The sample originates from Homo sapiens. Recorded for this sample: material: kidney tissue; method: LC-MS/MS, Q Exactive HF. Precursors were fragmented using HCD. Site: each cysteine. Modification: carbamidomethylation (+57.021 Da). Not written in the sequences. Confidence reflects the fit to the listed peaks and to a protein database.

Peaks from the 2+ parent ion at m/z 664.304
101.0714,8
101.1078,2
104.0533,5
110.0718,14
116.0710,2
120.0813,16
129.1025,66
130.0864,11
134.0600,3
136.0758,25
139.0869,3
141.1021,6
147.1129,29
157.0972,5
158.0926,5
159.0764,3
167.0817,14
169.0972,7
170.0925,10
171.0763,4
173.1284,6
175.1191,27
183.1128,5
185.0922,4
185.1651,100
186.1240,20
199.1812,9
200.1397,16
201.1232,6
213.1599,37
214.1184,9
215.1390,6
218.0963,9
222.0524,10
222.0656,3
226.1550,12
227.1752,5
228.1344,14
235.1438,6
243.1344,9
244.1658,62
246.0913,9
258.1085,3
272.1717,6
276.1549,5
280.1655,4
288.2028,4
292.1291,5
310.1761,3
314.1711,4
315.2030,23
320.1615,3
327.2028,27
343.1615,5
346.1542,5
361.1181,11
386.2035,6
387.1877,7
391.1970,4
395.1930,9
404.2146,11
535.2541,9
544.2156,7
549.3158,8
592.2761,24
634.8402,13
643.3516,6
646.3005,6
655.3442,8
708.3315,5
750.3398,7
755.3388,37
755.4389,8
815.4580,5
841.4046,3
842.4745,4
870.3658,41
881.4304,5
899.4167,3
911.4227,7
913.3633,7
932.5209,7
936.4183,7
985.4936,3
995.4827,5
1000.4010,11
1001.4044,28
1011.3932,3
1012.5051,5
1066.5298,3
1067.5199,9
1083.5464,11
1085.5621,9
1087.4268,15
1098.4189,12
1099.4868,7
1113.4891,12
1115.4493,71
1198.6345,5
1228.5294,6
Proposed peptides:
* VINMDYGMQEK [near certain, 99%]
PTMs: none | Calculated mass: 1326.5948 Da | Explained intensity: 52% | Source protein: Deoxynucleoside triphosphate triphosphohydrolase SAMHD1 (SAMHD1, Q9Y3Z3) | Protein positions: 502-512 | Species: Homo sapiens | Measured neutral mass: 1326.593 Da | Stretches of unproven order: none
Assigned peaks: {"101.0714": "imm(Q)", "101.1078": "imm(K)", "104.0533": "imm(M)", "129.1025": "y1-H2O", "130.0864": "y1-NH3", "136.0758": "imm(Y)", "147.1129": "y1", "185.1651": "a2", "200.1397": "internal IN-CO", "213.1599": "b2", "218.0963": "internal NM-CO", "228.1344": "internal IN", "246.0913": "internal NM", "258.1085": "internal QE", "276.1549": "y2", "310.1761": "b3-NH3", "327.2028": "b3", "361.1181": "internal NMD", "386.2035": "y3-H2O", "387.1877": "y3-NH3", "404.2146": "y3", "535.2541": "y4", "592.2761": "y5", "755.3388": "y6", "870.3658": "y7", "1001.4044": "y8", "1098.4189": "y9-NH3", "1115.4493": "y9", "1228.5294": "y10"}